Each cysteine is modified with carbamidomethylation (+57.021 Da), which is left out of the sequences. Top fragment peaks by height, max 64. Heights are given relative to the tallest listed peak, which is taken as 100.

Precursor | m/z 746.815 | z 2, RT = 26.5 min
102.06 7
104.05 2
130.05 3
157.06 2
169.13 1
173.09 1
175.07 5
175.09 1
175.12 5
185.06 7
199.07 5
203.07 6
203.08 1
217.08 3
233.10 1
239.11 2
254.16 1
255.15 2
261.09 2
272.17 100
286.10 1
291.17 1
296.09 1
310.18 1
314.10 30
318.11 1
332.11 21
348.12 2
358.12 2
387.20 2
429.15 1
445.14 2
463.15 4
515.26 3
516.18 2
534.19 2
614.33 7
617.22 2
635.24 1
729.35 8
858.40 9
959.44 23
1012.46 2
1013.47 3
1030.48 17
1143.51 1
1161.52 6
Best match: DSEMATEDVQDPR - 0.99
Theoretical neutral mass: 1491.6148 Da; Cleavages seen: 11 of 12; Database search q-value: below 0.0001
Annotated peaks:
- 102.06: imm E
- 104.05: imm M
- 173.09: internal-AT
- 175.07: a2
- 175.09: internal-MA-CO
- 175.12: y1
- 185.06: b2-H2O
- 199.07: internal-SE-H2O
- 203.07: b2
- 203.08: internal-MA
- 217.08: internal-SE
- 233.10: internal-EM-CO
- 254.16: y2-H2O
- 255.15: y2-NH3
- 261.09: internal-EM
- 272.17: y2
- 314.10: b3-H2O
- 332.11: b3
- 348.12: internal-SEM
- 387.20: y3
- 445.14: b4-H2O
- 463.15: b4
- 515.26: y4
- 516.18: b5-H2O
- 534.19: b5
- 614.33: y5
- 617.22: b6-H2O
- 635.24: b6
- 729.35: y6
- 858.40: y7
- 959.44: y8
- 1012.46: y9-H2O
- 1030.48: y9
- 1143.51: y10-H2O
- 1161.52: y10

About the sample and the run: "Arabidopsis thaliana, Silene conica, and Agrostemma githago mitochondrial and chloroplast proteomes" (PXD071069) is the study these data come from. Digestion: trypsin. Fragmentation by HCD; spectra measured on Q Exactive HF.